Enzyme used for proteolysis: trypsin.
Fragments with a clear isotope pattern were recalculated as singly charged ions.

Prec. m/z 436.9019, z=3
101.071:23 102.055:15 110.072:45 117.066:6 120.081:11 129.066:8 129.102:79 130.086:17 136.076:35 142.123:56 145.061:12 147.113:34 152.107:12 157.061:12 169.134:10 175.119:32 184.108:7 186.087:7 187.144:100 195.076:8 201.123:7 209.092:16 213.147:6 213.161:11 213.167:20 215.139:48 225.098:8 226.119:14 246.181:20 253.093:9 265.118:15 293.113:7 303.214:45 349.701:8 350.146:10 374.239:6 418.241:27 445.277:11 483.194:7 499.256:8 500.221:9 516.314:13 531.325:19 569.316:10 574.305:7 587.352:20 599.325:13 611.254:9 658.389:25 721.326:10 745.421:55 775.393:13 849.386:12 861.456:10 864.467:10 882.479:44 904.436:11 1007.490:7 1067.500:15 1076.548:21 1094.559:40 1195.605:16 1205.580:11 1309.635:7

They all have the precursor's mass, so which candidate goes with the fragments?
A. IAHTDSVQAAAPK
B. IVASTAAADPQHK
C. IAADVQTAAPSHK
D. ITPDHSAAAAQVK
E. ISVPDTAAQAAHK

Candidate D: ITPDHSAAAAQVK.

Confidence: 99%
Labelled peaks:
101.071	imm. Q
110.072	imm. H
129.102	y1-H2O
130.086	y1-NH3
147.113	y1
187.144	a2
215.139	b2
225.098	int(HS)
246.181	y2
253.093	int(DH)
350.146	int(PDH)
374.239	y3
445.277	y4
499.256	y10++
516.314	y5
587.352	y6
658.389	y7
745.421	y8
864.467	y9-H2O
882.479	y9
1076.548	y11-H2O
1094.559	y11
1195.605	y12